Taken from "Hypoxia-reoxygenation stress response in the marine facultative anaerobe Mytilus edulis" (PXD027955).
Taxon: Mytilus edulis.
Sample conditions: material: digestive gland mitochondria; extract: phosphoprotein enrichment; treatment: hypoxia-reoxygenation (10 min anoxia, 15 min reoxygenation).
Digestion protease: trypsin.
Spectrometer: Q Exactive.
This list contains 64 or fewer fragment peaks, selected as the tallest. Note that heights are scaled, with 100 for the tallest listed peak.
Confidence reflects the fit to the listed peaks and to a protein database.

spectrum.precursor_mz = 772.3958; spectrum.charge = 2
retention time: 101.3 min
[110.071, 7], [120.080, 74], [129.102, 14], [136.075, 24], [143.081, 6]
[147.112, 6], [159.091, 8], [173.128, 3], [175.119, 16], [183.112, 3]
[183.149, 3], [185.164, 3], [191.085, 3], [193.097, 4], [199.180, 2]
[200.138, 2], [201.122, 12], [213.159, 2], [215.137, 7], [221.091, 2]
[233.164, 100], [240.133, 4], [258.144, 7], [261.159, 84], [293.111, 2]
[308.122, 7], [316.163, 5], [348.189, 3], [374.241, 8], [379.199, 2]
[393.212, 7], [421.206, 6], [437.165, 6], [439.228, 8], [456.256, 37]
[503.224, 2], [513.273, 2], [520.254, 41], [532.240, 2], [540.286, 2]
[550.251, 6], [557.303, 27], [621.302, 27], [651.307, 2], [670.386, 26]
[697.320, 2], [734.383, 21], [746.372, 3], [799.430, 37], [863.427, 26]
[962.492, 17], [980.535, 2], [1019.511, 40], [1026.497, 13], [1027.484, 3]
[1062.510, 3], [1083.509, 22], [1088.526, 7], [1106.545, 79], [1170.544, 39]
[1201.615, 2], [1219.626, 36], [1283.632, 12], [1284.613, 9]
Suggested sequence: LFLSGYELTPTM(+15.99)R
Assignment confidence: 0.99
Mods: oxidation on M12 | Monoisotopic mass: 1542.7752 Da | Mass error: +1.2 ppm | Intensity explained: 87% | Stretches of unproven order: L1-F2, P10-M12
Fragment matches: {"imm. F": 120.080, "imm. Y": 136.075, "internal LS-CO": 173.128, "y1": 175.119, "internal LS-H2O": 183.112, "internal GY-CO": 193.097, "internal LS": 201.122, "internal LT": 215.137, "internal GY": 221.091, "a2": 233.164, "internal LSG-H2O": 240.133, "internal LSG": 258.144, "b2": 261.159, "internal YE": 293.111, "internal SGY": 308.122, "internal FLS": 348.189, "b3": 374.241, "internal LSGY": 421.206, "internal SGYE": 437.165, "y4-CH4SO": 456.256, "y4-NH3": 503.224, "y4": 520.254, "y5-CH4SO": 557.303, "y5": 621.302, "y6-CH4SO": 670.386, "y6": 734.383, "y7-CH4SO": 799.430, "y7": 863.427, "y8-CH4SO": 962.492, "y9-CH4SO": 1019.511, "y8": 1026.497, "y9": 1083.509, "y10-CH4SO": 1106.545, "y10": 1170.544, "y11-CH4SO": 1219.626, "y11": 1283.632}